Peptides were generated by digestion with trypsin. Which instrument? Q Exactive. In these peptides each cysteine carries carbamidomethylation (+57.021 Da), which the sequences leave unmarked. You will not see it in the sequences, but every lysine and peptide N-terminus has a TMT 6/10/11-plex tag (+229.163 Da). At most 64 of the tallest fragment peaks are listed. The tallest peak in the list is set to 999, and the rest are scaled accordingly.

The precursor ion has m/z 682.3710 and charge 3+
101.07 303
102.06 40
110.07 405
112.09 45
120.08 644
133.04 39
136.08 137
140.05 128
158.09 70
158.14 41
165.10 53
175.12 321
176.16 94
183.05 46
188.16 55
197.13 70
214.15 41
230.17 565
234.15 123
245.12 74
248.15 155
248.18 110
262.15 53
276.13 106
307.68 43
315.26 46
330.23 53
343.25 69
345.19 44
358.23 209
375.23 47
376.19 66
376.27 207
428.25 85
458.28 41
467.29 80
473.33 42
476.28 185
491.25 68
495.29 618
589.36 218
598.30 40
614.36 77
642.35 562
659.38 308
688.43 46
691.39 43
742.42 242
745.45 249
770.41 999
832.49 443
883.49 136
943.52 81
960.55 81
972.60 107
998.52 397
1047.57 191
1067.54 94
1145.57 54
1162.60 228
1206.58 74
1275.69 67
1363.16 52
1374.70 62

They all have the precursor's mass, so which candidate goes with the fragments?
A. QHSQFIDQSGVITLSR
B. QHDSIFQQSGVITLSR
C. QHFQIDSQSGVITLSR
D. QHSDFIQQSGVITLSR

C, which is QHFQIDSQSGVITLSR. b and y ions matched to peaks: 12 for A, 12 for B, 19 for C and 12 for D.

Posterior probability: 0.99
Peaks accounted for: 101.07 = immonium Q; 110.07 = immonium H; 112.09 = immonium R-NH3; 120.08 = immonium F; 158.09 = y1-NH3+; 175.12 = y1+; 230.17 = whole tag; 245.12 = y2-NH3+; 248.15 = b2++; 262.15 = y2+; 276.13 = int(FQ); 330.23 = a1+; 358.23 = b1+; 375.23 = y3+; 467.29 = a2+; 476.28 = y4+; 491.25 = b6-NH3++; 495.29 = b2+; 589.36 = y5+; 598.30 = b8-H2O++; 614.36 = a3+; 642.35 = b3+; 688.43 = y6+; 742.42 = a4+; 745.45 = y7+; 770.41 = b4+; 832.49 = y8+; 883.49 = b5+; 943.52 = y9-NH3+; 960.55 = y9+; 998.52 = b6+; 1047.57 = y10+; 1067.54 = b7-H2O+; 1145.57 = y11-NH3+; 1162.60 = y11+; 1275.69 = y12+